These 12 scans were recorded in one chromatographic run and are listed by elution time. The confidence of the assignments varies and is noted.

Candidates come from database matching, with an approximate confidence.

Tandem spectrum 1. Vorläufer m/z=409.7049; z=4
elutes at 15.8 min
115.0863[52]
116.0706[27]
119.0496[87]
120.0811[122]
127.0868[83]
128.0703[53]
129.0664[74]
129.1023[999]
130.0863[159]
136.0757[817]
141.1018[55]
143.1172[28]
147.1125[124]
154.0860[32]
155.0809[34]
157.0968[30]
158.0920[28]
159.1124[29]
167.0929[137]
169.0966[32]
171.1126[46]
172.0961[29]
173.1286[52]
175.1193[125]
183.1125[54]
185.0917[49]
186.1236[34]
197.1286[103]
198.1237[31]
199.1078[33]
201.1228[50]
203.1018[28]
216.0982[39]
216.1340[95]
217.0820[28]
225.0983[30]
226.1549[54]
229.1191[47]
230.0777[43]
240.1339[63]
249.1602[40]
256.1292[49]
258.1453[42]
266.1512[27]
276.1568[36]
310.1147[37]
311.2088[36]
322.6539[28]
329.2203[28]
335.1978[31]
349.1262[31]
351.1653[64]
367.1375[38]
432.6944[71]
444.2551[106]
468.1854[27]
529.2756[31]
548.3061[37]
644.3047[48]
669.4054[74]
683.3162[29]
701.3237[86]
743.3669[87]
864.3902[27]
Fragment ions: 147.1125 -> y1, 335.1978 -> y3, 529.2756 -> y4, 644.3047 -> y5, 322.6539 -> y5²⁺, 701.3237 -> y6, 351.1653 -> y6²⁺, 864.3902 -> y7, 432.6944 -> y7²⁺, 216.1340 -> b2, 329.2203 -> b3, 129.1023 -> y1-H2O, 130.0863 -> y1-NH3, 683.3162 -> y6-H2O, 198.1237 -> b2-H2O, 199.1078 -> b2-NH3, 311.2088 -> b3-H2O, 367.1375 -> int. GDH[+57.0215], 468.1854 -> int. GDH[+57.0215]T, 136.0757 -> immonium Y
Likeliest peptide: SKLDSQIYGDH[+57.0215]TSK (0.75); or other (0.25)

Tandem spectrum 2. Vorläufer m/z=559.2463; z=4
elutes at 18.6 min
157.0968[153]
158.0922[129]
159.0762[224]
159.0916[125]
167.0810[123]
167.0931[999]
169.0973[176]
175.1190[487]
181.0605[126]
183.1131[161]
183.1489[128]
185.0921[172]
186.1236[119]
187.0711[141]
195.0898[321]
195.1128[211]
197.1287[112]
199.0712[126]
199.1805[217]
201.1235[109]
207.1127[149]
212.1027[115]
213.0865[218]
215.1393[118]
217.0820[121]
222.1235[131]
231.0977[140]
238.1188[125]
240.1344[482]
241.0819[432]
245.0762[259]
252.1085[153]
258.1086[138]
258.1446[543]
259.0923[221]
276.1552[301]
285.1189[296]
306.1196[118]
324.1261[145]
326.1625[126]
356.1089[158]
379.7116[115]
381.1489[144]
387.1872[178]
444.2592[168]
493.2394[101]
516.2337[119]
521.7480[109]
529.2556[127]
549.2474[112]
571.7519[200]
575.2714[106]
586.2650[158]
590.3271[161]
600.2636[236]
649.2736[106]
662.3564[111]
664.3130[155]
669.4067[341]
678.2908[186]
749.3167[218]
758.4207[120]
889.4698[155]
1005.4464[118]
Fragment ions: 276.1552 -> y2, 649.2736 -> y5, 195.0898 -> b2, 324.1261 -> b3, 571.7519 -> b9²⁺, 664.3130 -> b10²⁺, 258.1446 -> y2-H2O, 387.1872 -> y3-H2O, 516.2337 -> y4-H2O, 381.1489 -> y6-NH3²⁺, 306.1196 -> b3-H2O, 167.0931 -> a2, 529.2556 -> int. GEWR, 159.0916 -> immonium W
Likeliest peptide: HGEWRPSYEK[+57.0215]EEDEEEK (0.15); or H[+57.0215]GEWRPSYEKEEDEEEK (0.10); or [+57.0215]-HGEWRPSYEKEEDEEEK (0.10); or other (0.65)

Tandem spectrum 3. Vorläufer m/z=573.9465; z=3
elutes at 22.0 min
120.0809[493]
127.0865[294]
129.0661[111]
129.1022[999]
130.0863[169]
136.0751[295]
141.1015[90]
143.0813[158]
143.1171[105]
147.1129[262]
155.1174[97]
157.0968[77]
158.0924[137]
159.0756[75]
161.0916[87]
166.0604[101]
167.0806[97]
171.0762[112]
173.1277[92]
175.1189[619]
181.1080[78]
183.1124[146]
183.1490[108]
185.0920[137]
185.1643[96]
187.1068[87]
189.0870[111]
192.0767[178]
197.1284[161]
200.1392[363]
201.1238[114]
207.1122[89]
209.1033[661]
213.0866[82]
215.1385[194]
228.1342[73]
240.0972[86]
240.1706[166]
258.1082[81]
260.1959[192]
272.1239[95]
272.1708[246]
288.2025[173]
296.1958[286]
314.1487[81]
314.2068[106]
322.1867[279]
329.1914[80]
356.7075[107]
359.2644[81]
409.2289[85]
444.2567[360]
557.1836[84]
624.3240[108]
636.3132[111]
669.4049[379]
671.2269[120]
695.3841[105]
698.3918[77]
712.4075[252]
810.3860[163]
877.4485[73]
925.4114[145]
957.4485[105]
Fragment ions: 175.1189 -> y1, 272.1708 -> y2, 409.2289 -> y3, 624.3240 -> y5, 810.3860 -> y7, 925.4114 -> y8, 209.1033 -> b2, 322.1867 -> b3, 158.0924 -> y1-NH3, 181.1080 -> a2, 258.1082 -> int. AAN[+0.9840], 120.0809 -> immonium F
Likeliest peptide: AHLPSFAAN[+0.9840]GESQHPR (0.98)

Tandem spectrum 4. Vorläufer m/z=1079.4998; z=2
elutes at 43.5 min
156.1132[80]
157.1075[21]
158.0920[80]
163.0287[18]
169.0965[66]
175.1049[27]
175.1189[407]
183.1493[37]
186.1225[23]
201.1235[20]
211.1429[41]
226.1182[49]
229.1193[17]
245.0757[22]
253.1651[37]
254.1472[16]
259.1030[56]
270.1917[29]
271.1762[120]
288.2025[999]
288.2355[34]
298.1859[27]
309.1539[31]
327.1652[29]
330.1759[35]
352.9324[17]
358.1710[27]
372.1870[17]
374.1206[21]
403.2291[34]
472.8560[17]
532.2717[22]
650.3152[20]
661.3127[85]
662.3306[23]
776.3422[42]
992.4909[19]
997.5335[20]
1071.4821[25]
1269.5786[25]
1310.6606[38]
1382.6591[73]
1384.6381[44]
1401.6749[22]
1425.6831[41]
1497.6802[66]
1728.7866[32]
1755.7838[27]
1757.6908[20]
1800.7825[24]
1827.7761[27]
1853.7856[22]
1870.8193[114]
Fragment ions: 175.1189 -> y1, 288.2025 -> y2, 403.2291 -> y3, 532.2717 -> y4, 661.3127 -> y5, 776.3422 -> y6, 211.1429 -> b2, 1382.6591 -> b13, 1497.6802 -> b14, 1755.7838 -> b16, 157.1075 -> y1-H2O, 158.0920 -> y1-NH3, 270.1917 -> y2-H2O, 271.1762 -> y2-NH3, 1853.7856 -> b17-NH3, 183.1493 -> a2, 169.0965 -> int. PA, 201.1235 -> int. DL-CO, 226.1182 -> int. PAG, 229.1193 -> int. DL, 245.0757 -> int. DE, 327.1652 -> int. PAGT, 374.1206 -> int. DEE
Likeliest peptide: IPAGTTSYLVNQDDEEDLR with a sodium ion in place of a proton (+21.982 Da) (unlocalised) (0.20); or LPAGTTSYLVNQDDEEDLR plus a sodium ion in place of a proton (+21.982 Da), site not determined (0.20); or other (0.60)

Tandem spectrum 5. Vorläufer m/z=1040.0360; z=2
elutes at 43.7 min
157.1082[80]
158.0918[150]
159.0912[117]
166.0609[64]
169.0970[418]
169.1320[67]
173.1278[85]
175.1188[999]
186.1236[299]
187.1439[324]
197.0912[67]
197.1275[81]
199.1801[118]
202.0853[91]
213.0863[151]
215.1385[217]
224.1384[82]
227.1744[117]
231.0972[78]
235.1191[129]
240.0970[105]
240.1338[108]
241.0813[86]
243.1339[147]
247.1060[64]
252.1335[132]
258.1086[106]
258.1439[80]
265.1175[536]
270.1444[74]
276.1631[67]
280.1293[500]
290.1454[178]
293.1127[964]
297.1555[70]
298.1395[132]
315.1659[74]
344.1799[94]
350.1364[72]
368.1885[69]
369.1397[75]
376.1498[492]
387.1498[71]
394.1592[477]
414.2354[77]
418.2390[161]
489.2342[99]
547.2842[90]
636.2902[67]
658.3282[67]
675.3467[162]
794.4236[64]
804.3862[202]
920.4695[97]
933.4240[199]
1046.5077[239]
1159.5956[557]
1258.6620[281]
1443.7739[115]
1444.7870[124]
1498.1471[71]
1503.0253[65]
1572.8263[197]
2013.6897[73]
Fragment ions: 175.1188 -> y1, 290.1454 -> y2, 418.2390 -> y3, 547.2842 -> y4, 675.3467 -> y5, 804.3862 -> y6, 933.4240 -> y7, 1046.5077 -> y8, 1159.5956 -> y9, 1258.6620 -> y10, 1443.7739 -> y11, 1572.8263 -> y12, 293.1127 -> b2, 394.1592 -> b3, 636.2902 -> b5, 920.4695 -> b7, 157.1082 -> y1-H2O, 158.0918 -> y1-NH3, 376.1498 -> b3-H2O, 489.2342 -> b4-H2O, 265.1175 -> a2, 187.1439 -> int. TI-CO, 197.1275 -> int. TI-H2O, 199.1801 -> int. LL-CO, 213.0863 -> int. ET-H2O, 215.1385 -> int. TI, 227.1744 -> int. LL, 231.0972 -> int. ET, 240.0970 -> int. EQ-H2O, 240.1338 -> int. EK-H2O, 243.1339 -> int. IE, 258.1086 -> int. EQ, 258.1439 -> int. EK, 297.1555 -> int. EK[+57.0215]-H2O, 315.1659 -> int. EK[+57.0215], 344.1799 -> int. ETI, 369.1397 -> int. EEQ-H2O, 387.1498 -> int. EEQ, 414.2354 -> int. EK[+57.0215]V, 1444.7870 -> y11 13C
Likeliest peptide: YETIEK[+57.0215]VLLEEQEKDR (0.75); or other (0.25)

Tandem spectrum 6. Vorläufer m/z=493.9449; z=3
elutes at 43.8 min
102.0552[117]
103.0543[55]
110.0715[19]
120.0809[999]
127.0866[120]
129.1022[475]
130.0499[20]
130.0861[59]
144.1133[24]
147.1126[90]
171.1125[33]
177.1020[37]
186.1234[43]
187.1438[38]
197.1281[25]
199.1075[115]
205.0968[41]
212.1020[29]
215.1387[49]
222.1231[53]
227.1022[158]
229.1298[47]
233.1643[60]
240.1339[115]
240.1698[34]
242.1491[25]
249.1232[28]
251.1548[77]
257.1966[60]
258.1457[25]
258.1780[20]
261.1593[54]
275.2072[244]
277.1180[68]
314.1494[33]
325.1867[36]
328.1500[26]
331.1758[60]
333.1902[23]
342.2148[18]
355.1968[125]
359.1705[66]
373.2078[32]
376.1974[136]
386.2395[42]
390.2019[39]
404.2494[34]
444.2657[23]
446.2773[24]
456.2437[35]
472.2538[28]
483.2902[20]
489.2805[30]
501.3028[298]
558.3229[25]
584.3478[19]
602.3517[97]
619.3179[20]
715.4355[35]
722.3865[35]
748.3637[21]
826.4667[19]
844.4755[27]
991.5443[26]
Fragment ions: 147.1126 -> y1, 275.2072 -> y2, 404.2494 -> y3, 501.3028 -> y4, 251.1548 -> y4²⁺, 602.3517 -> y5, 715.4355 -> y6, 844.4755 -> y7, 991.5443 -> y8, 205.0968 -> b2, 376.1974 -> b3, 489.2805 -> b4, 129.1022 -> y1-H2O, 130.0861 -> y1-NH3, 257.1966 -> y2-H2O, 258.1780 -> y2-NH3, 386.2395 -> y3-H2O, 483.2902 -> y4-H2O, 242.1491 -> y4-H2O²⁺, 826.4667 -> y7-H2O, 359.1705 -> b3-NH3, 472.2538 -> b4-NH3, 619.3179 -> b5-NH3, 748.3637 -> b6-NH3, 177.1020 -> a2, 171.1125 -> int. TP-CO, 187.1438 -> int. IT-CO, 197.1281 -> int. IT-H2O, 199.1075 -> int. TP, 215.1387 -> int. IT, 227.1022 -> int. PE, 229.1298 -> int. GK[+43.0058], 233.1643 -> int. LF-CO, 240.1339 -> int. EK-H2O, 249.1232 -> int. FE-CO, 258.1457 -> int. EK, 261.1593 -> int. LF, 277.1180 -> int. FE, 328.1500 -> int. TPE, 342.2148 -> int. GK[+43.0058]L, 355.1968 -> int. PEK, 390.2019 -> int. LFE, 456.2437 -> int. TPEK, 102.0552 -> immonium E, 120.0809 -> immonium F
Likeliest peptide: FGK[+43.0058]LFEITPEKK (0.85); or other (0.15)

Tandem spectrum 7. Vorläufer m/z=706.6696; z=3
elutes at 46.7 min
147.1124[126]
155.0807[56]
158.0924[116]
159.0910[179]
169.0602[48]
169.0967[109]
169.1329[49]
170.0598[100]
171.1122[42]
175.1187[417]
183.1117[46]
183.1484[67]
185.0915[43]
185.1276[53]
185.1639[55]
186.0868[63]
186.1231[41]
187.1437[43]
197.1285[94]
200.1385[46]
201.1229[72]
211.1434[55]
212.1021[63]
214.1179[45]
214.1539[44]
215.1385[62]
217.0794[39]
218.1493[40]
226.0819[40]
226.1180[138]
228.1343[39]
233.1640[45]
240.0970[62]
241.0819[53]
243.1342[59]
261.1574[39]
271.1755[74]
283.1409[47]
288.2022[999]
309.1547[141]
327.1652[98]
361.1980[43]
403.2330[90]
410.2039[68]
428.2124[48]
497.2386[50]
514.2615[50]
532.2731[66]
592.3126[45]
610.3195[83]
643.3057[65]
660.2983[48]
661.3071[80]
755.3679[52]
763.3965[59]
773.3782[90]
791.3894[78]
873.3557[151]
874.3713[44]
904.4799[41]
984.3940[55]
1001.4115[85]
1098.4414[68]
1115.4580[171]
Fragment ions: 175.1187 -> y1, 288.2022 -> y2, 403.2330 -> y3, 514.2615 -> y4, 643.3057 -> y5, 873.3557 -> y7, 1001.4115 -> y8, 1115.4580 -> y9, 211.1434 -> b2, 791.3894 -> b8, 904.4799 -> b9, 158.0924 -> y1-NH3, 271.1755 -> y2-NH3, 497.2386 -> y4-NH3, 984.3940 -> y8-NH3, 1098.4414 -> y9-NH3, 610.3195 -> b7-H2O, 773.3782 -> b8-H2O, 183.1484 -> a2, 763.3965 -> a8, 169.0967 -> int. PA, 186.1231 -> int. VN-CO, 214.1179 -> int. VN, 226.1180 -> int. PAG, 241.0819 -> int. EQ[-17.0265], 327.1652 -> int. PAGT, 428.2124 -> int. PAGTT
Likeliest peptide: IPAGTTSYLVNQDDEQ[-17.0265]DLR (0.75); or other (0.25)

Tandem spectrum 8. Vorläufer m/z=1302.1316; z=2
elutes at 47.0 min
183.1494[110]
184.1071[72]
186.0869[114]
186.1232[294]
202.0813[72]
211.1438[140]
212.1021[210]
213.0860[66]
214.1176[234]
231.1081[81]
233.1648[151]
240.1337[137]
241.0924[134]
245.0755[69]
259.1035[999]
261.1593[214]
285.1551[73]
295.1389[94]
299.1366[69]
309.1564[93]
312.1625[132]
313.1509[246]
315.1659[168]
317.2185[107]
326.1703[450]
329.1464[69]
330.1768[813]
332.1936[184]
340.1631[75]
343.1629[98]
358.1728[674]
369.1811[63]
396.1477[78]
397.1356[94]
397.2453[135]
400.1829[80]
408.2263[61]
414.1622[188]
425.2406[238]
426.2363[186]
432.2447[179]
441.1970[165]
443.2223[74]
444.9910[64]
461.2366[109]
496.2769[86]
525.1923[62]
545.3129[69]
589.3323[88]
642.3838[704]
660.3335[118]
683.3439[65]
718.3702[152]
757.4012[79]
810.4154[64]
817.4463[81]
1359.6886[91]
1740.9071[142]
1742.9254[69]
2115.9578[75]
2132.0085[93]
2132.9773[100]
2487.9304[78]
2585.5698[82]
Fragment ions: 332.1936 -> y3, 461.2366 -> y4, 589.3323 -> y5, 718.3702 -> y6, 817.4463 -> y7, 2132.0085 -> y19, 259.1035 -> b3, 358.1728 -> b4, 186.1232 -> y2-H2O, 315.1659 -> y3-NH3, 443.2223 -> y4-H2O, 241.0924 -> b3-H2O, 340.1631 -> b4-H2O, 231.1081 -> a3, 330.1768 -> a4, 299.1366 -> int. PNS, 343.1629 -> int. VEN, 414.1622 -> int. PNSD
Likeliest peptide: GSNVIPNSDETETVENVVEKEQGK as its M+1 isotope (0.85); or other (0.15)

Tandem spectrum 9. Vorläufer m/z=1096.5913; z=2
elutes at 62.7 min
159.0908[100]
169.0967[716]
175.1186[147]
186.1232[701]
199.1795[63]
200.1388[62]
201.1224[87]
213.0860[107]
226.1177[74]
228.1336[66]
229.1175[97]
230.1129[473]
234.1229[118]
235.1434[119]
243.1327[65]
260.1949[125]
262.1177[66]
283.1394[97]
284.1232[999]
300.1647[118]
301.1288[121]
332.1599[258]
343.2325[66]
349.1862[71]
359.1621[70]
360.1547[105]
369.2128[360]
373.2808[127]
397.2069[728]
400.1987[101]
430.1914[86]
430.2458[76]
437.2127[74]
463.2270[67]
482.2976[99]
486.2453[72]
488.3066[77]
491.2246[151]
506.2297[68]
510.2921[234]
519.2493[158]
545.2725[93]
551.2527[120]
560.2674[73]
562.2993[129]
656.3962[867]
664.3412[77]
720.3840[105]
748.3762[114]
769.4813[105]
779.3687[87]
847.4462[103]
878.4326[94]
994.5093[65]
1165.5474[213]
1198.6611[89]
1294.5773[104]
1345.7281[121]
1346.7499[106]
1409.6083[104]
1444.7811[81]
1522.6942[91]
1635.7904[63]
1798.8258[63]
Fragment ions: 260.1949 -> y2, 373.2808 -> y3, 488.3066 -> y4, 656.3962 -> y6, 769.4813 -> y7, 1198.6611 -> y11, 1345.7281 -> y12, 1444.7811 -> y13, 562.2993 -> b4, 748.3762 -> b5, 847.4462 -> b6, 994.5093 -> b7, 430.2458 -> b3-H2O, 545.2725 -> b4-NH3, 235.1434 -> a2, 720.3840 -> a5, 284.1232 -> int. PAD, 397.2069 -> int. LPAD, 400.1987 -> int. NWV, 430.1914 -> int. TEQA, 463.2270 -> int. YK[+57.0215]N, 486.2453 -> int. K[+57.0215]NW, 510.2921 -> int. PADLI, 159.0908 -> immonium W
Likeliest peptide: VYK[+57.0215]NWVFTEQALPADLIK (0.55); or [+57.0215]-VYKNWVFTEQALPADLIK (0.20); or other (0.25)

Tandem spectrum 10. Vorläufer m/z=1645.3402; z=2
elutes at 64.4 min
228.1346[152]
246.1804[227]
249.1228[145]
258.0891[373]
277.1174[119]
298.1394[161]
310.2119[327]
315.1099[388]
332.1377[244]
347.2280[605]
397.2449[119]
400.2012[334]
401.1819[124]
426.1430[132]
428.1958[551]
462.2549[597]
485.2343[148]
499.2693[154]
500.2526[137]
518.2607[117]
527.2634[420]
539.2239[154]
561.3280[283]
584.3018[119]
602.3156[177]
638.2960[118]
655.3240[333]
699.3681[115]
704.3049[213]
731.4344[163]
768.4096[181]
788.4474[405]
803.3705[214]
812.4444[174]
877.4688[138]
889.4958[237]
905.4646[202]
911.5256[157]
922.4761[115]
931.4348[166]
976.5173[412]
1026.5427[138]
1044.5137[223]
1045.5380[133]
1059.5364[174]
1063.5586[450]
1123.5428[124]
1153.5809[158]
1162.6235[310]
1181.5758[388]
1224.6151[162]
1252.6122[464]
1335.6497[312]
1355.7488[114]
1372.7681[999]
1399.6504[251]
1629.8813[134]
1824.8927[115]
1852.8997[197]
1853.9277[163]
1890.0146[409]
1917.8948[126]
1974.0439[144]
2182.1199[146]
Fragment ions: 246.1804 -> y2, 347.2280 -> y3, 462.2549 -> y4, 561.3280 -> y5, 731.4344 -> y7, 788.4474 -> y8, 889.4958 -> y9, 976.5173 -> y10, 1063.5586 -> y11, 1162.6235 -> y12, 1372.7681 -> y14, 1890.0146 -> y19, 277.1174 -> b2, 704.3049 -> b6, 803.3705 -> b7, 931.4348 -> b8, 1044.5137 -> b9, 1181.5758 -> b10, 1252.6122 -> b11, 1399.6504 -> b12, 1045.5380 -> y11-H2O, 1355.7488 -> y14-NH3, 1335.6497 -> b12-CH4SO, 1852.8997 -> b17-CH4SO, 249.1228 -> a2, 1153.5809 -> a10, 1224.6151 -> a11, 228.1346 -> int. VQ, 258.0891 -> int. PC[+57.0215], 310.2119 -> int. VPI, 315.1099 -> int. PC[+57.0215]G, 397.2449 -> int. PIVS, 428.1958 -> int. PC[+57.0215]GL, 518.2607 -> int. PYGTV, 527.2634 -> int. PC[+57.0215]GLV, 655.3240 -> int. PC[+57.0215]GLVQ
Likeliest peptide: FEPC[+57.0215]GLVQLHAM[+15.9949]PYGTVPIVSSTGGLVDTVK as its M+1 isotope (0.99)

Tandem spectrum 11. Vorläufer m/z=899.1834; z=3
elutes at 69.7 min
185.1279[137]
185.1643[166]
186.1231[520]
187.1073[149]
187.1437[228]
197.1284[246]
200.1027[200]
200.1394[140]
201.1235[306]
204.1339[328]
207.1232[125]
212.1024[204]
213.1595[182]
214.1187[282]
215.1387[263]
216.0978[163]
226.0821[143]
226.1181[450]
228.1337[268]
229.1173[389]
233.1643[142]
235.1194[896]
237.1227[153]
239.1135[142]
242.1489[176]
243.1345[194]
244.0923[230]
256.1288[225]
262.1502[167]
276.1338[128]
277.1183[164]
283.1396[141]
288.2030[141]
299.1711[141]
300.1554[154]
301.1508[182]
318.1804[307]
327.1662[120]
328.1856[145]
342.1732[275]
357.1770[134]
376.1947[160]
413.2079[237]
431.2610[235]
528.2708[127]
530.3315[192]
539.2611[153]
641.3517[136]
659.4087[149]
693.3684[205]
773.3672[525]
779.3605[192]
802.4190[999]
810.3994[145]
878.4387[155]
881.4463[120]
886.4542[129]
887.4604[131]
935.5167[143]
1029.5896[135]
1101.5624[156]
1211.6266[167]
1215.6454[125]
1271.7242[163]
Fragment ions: none made
Likeliest peptide: not identified

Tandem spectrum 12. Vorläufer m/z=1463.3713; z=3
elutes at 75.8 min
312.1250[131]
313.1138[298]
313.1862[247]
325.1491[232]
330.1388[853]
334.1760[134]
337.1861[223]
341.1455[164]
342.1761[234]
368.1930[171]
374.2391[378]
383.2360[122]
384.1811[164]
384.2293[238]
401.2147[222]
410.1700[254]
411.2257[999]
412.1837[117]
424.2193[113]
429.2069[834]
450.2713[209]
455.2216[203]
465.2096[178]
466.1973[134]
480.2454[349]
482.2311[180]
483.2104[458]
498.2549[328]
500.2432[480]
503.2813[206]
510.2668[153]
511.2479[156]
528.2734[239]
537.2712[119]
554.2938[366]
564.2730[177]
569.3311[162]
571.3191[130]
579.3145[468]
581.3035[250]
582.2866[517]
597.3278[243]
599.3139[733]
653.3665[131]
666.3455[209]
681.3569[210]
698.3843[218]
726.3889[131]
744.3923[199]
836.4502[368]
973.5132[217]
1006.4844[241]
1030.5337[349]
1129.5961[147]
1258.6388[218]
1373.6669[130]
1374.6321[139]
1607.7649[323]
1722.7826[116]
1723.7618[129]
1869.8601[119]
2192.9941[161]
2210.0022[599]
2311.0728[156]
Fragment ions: 374.2391 -> y4, 503.2813 -> y5, 666.3455 -> y6, 836.4502 -> y8, 1030.5337 -> y9, 1129.5961 -> y10, 1258.6388 -> y11, 1373.6669 -> y12, 1607.7649 -> y14, 1722.7826 -> y15, 1869.8601 -> y16, 2210.0022 -> y19, 500.2432 -> b5, 599.3139 -> b6, 698.3843 -> b7, 368.1930 -> b4-H2O, 482.2311 -> b5-H2O, 581.3035 -> b6-H2O, 582.2866 -> b6-NH3, 681.3569 -> b7-NH3, 571.3191 -> a6, 313.1862 -> int. NVV, 330.1388 -> int. SQN, 334.1760 -> int. SVF, 341.1455 -> int. PNE, 342.1761 -> int. QNV, 410.1700 -> int. FFD, 411.2257 -> int. PALE, 429.2069 -> int. VSQN, 498.2549 -> int. PALES
Likeliest peptide: AVSQNVVPALESVFFDLNFTPNEFDSFDEVH[+57.0215]GLYEGGIK (0.40); or other (0.60)

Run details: The proteins were cleaved with trypsin. Acquired with HCD fragmentation.